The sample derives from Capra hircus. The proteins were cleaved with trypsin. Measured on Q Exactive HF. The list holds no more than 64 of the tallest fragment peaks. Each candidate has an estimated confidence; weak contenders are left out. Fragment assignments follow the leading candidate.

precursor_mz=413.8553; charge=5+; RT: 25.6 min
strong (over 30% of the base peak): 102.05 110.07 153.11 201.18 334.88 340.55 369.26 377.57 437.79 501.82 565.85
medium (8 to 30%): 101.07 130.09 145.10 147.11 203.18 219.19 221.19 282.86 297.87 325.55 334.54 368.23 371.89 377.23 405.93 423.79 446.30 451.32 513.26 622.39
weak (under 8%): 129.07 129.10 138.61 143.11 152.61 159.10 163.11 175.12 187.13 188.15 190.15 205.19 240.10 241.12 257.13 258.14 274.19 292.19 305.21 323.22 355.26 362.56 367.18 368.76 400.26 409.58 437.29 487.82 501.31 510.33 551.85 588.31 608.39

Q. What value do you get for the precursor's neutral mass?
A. Neutral mass: 2064.240 Da; formula: (m/z − 1.00728) × 5.

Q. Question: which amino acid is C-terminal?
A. That is lysine (K).

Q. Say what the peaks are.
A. 451.32 -> y1; 369.26 -> b1^2; 437.79 -> b2^2; 292.19 -> b2^3; 501.82 -> b3^2; 334.88 -> b3^3; 565.85 -> b4^2; 377.57 -> b4^3; 622.39 -> b5^2; 101.07 -> Q immonium; 102.05 -> E immonium; 110.07 -> H immonium; 305.21 -> tag ion

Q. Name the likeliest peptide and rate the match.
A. [iTRAQ8plex]-K[iTRAQ8plex]HQQLLEEK[iTRAQ8plex]
Confidence in the match: 85%
Other contenders: nothing close